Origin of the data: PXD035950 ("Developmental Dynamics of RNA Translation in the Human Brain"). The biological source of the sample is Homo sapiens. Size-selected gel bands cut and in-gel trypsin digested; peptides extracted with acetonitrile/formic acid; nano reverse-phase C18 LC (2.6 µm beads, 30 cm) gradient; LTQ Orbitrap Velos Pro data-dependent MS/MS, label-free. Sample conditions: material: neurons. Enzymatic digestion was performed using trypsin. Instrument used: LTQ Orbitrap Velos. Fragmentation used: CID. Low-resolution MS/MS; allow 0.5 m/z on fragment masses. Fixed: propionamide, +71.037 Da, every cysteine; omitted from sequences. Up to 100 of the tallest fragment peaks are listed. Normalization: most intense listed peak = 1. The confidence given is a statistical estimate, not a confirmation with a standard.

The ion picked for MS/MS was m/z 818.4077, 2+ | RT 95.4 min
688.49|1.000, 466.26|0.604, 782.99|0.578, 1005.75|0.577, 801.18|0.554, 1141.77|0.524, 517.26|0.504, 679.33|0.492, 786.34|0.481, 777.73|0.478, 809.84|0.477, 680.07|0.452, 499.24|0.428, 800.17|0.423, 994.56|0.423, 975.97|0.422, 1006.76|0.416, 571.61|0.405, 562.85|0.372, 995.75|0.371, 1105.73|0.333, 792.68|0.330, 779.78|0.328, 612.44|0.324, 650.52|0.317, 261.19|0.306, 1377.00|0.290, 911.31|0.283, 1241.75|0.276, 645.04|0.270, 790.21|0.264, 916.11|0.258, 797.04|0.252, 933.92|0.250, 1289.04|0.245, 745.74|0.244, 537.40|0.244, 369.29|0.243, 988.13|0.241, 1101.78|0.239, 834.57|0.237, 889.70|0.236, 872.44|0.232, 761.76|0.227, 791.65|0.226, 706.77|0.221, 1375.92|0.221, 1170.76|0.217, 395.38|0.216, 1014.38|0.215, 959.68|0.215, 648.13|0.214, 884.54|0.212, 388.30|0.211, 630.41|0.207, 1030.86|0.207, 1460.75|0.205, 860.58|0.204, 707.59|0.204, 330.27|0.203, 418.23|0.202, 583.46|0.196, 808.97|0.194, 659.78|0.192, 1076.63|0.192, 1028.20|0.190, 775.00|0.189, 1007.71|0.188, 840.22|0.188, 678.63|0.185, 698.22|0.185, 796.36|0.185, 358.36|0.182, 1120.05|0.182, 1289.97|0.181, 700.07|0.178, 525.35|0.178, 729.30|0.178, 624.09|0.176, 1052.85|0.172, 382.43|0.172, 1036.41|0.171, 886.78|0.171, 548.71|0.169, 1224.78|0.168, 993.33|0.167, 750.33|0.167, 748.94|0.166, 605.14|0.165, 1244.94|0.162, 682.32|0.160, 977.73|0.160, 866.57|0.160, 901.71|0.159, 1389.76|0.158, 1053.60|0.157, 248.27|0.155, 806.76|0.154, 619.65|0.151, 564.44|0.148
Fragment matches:
y2 +TK 248.27
y3 +F 395.38
y4 +A 466.26
y5 +A 537.40
y6 +L 650.52
y7 +E 779.78
y9 +NT 994.56
y10 +M(+15.99) 1141.77
y10++ 571.61
y11++ +F 645.04
y12 +S 1375.92
y12++ 688.49
b2 +FL 261.19
b10 1170.76
b11 +A 1241.75
b3-H2O 330.27
parent-H2O++ 809.84
Suggested sequence: FLSFM(+15.99)NTELAAFTK, 0.99
Monoisotopic mass: 1634.8014 Da
Intensity explained: 23%
Bonds covered: 10 of 13
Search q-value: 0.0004
From protein: Protein S100-A11 (S100A11, P31949)
Protein positions: 39-52
Species: Homo sapiens
Measured neutral mass: 1634.801 Da
Order not shown by the fragments: F1-L2, N6-T7, T13-K14